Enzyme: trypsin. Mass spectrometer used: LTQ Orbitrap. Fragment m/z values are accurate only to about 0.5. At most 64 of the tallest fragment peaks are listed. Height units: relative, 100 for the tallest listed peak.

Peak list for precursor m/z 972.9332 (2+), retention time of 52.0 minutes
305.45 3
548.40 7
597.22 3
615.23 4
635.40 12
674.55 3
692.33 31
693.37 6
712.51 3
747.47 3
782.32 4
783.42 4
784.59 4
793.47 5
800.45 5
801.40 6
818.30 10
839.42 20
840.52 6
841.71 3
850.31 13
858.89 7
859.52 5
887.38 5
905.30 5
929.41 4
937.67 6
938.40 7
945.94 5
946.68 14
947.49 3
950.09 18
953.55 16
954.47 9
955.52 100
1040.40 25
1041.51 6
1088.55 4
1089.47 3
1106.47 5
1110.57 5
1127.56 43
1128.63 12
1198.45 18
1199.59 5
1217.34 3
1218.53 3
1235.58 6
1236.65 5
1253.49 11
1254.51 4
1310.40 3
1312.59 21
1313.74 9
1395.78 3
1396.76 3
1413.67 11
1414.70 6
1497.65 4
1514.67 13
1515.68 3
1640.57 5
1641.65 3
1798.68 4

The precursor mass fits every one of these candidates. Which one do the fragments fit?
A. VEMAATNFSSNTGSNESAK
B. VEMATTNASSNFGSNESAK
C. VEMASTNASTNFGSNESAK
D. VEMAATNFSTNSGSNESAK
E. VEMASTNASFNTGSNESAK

Choice B, VEMATTNASSNFGSNESAK. Counting the matched b and y ions gives 12 for A, 22 for B, 14 for C, 12 for D and 11 for E.

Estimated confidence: 99%
Ions assigned: y3 (305.45) | y5 (548.40) | b6-H2O (615.23) | y6 (635.40) | y7 (692.33) | y7 13C (693.37) | b7 (747.47) | y16 2+ (793.47) | b8-H2O (800.45) | b8-NH3 (801.40) | b8 (818.30) | y8 (839.42) | y8 13C (840.52) | y17 2+ (858.89) | b9-H2O (887.38) | b9 (905.30) | y9 (953.55) | y9 13C (954.47) | y10 (1040.40) | y10 13C (1041.51) | b11-H2O (1088.55) | b11 (1106.47) | y11-NH3 (1110.57) | y11 (1127.56) | y11 13C (1128.63) | y12 (1198.45) | y12 13C (1199.59) | b12-H2O (1235.58) | b12 (1253.49) | b12 13C (1254.51) | b13 (1310.40) | y13 (1312.59) | y13 13C (1313.74) | y14-H2O (1395.78) | y14-NH3 (1396.76) | y14 (1413.67) | y14 13C (1414.70) | y15-NH3 (1497.65) | y15 (1514.67) | y15 13C (1515.68) | b16 (1640.57) | b16 13C (1641.65) | b18 (1798.68)